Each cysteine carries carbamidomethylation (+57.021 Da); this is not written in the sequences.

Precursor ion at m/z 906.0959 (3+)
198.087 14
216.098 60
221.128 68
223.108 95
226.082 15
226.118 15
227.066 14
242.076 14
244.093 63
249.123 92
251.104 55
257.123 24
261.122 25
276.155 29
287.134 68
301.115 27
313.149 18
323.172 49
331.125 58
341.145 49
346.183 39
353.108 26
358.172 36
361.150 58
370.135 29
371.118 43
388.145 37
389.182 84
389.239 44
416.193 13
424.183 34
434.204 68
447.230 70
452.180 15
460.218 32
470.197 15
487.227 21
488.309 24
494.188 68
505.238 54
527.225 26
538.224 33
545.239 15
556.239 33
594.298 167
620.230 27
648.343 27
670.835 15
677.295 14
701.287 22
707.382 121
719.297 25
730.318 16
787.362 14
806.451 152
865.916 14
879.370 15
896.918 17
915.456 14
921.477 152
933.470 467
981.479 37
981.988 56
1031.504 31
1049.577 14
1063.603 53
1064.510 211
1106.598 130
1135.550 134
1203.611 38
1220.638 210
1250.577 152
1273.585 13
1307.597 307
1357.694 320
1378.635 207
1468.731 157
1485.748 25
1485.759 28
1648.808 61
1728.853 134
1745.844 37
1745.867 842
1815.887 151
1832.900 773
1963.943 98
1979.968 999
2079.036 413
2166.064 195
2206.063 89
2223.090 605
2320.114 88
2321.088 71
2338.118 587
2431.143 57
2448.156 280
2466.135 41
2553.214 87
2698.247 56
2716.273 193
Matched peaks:
* 346.183 = y3 +GNR
* 447.230 = y4 +T
* 594.298 = y5 +F
* 707.382 = y6 +I
* 806.451 = y7 +V
* 921.477 = y8 +D
* 1049.577 = y9 +K
* 1106.598 = y10 +G
* 1220.638 = y11 +N
* 1357.694 = y12 +H
* 1485.759 = y13 +Q
* 1648.808 = y14 +Y
* 1745.867 = y15 +P
* 1832.900 = y16 +S
* 1979.968 = y17 +F
* 2079.036 = y18 +V
* 2166.064 = y19 +S
* 2223.090 = y20 +G
* 2338.118 = y21 +D
* 2553.214 = y23 +SQ
* 251.104 = b2 +YS
* 494.188 = b4 +QD
* 1203.611 = y11-NH3
* 670.835 = y12-NH3²⁺
* 1468.731 = y13-NH3
* 1728.853 = y15-NH3
* 1815.887 = y16-NH3
* 981.479 = y17-H2O²⁺
* 1031.504 = y18-NH3²⁺
* 2206.063 = y20-NH3
* 2320.114 = y21-H2O
* 2321.088 = y21-NH3
* 2448.156 = y22-H2O
* 361.150 = b3-H2O
* 620.230 = b6-H2O
* 719.297 = b7-H2O
* 223.108 = a2
* 2716.273 = parent
* 198.087 = int SQ-H2O
* 216.098 = int SQ
* 221.128 = int FT-CO
* 244.093 = int QD
* 249.123 = int FT
* 261.122 = int PY
* 301.115 = int QDG
* 331.125 = int SQD
* 388.145 = int SQDG
* 389.182 = int PYQ
* 981.988 = y17-H2O²⁺ M+1
Rank 1: YSQDGSVFSPYQHNGKDVIFTGNR
Match confidence: 0.99
Modifications: none
Chemical formula: C120H174N34O39
Calculated monoisotopic mass: 2715.2677 Da
Error: -0.7 ppm
Protein: Uncharacterized protein (NEMVEDRAFT_v1g247592, A7SV43)
Protein positions: 1057-1080
Organism: Nematostella vectensis
Precursor neutral mass: 2715.266 Da

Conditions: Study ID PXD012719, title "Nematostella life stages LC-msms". The sample is from Nematostella vectensis. Digestion protease: trypsin. Acquired on Q Exactive. Fragments with a clear isotope pattern were recalculated as singly charged ions.